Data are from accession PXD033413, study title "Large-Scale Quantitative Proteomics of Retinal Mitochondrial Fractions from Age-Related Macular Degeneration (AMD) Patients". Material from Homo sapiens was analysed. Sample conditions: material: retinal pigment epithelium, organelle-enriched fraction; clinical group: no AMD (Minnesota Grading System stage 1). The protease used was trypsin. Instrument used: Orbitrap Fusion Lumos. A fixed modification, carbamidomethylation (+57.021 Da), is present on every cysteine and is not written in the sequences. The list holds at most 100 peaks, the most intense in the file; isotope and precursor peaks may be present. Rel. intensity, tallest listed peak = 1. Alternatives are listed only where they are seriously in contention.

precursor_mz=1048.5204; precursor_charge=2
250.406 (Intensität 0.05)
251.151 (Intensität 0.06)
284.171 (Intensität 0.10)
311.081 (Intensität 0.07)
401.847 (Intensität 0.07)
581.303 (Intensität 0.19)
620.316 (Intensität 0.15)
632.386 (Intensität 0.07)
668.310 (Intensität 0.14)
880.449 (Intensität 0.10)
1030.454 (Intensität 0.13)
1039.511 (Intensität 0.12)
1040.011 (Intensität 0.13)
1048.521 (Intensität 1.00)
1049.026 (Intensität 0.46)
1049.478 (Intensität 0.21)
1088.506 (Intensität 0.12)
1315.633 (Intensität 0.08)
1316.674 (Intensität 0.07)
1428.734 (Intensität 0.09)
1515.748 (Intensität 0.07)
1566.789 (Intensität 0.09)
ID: FPSAQHLVQAGFMTPAEHK
Certainty: 0.90
Monoisotopic mass: 2095.0309 Da
Bonds covered: 6 of 18
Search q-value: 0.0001
Species: Homo sapiens
Residues the ladder does not order: F1-H6, A10-T14, P15-E17, H18-K19
Assignments: 251.151 (internal HL); 284.171 (y2); 581.303 (y5); 668.310 (b6); 880.449 (b8); 1039.511 (precursor-H2O++); 1040.011 (precursor-H2O++ isotope); 1048.521 (precursor++); 1049.026 (precursor++ isotope); 1088.506 (y10); 1315.633 (y12); 1428.734 (y13); 1515.748 (b14)